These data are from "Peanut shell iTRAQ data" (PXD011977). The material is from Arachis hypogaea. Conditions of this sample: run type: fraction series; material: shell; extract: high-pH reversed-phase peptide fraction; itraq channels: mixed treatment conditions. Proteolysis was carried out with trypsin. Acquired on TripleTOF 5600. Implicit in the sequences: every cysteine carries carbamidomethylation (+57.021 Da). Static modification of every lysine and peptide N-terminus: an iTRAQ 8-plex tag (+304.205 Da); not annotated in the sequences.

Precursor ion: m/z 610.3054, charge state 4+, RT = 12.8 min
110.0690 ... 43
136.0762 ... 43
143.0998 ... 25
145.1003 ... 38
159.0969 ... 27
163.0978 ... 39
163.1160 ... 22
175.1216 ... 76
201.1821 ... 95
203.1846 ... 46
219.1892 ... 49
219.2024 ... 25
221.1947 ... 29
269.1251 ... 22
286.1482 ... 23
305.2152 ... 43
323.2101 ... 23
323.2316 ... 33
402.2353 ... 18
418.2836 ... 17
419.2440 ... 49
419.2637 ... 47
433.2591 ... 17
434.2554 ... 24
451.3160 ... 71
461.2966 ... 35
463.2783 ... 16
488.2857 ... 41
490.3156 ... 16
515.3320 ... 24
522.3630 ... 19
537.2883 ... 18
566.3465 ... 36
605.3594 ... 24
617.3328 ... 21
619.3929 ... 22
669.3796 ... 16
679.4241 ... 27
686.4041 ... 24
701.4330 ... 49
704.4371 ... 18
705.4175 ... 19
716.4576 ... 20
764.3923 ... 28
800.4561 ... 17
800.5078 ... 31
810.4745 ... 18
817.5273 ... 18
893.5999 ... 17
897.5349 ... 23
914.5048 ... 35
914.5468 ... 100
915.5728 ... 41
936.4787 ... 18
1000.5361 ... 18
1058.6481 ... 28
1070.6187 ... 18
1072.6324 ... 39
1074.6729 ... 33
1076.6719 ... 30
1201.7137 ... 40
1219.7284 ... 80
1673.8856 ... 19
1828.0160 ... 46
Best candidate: LHRPLHEQDEDFEALER
Chance of being right: 0.90
Formula: C99[13C]7H164N31[15N]O34 | Calculated mass: 2437.2293 Da | Precursor error: -15.1 ppm | Share of listed intensity explained: 16% | Cleavages seen: 6 of 16 | Protein: Transcription elongation factor SPT5 (Ahy_A07g033903, A0A445CAI9) | Protein positions: 641-657 | Precursor neutral mass: 2437.192 Da
Identified fragments: {"y1": 175.1216, "imm(H)": 110.0690, "tag ion": 305.2152, "y4": 488.2857, "b5²⁺": 461.2966, "b6": 1058.6481, "y6": 764.3923, "y2-H2O": 286.1482, "y5": 617.3328}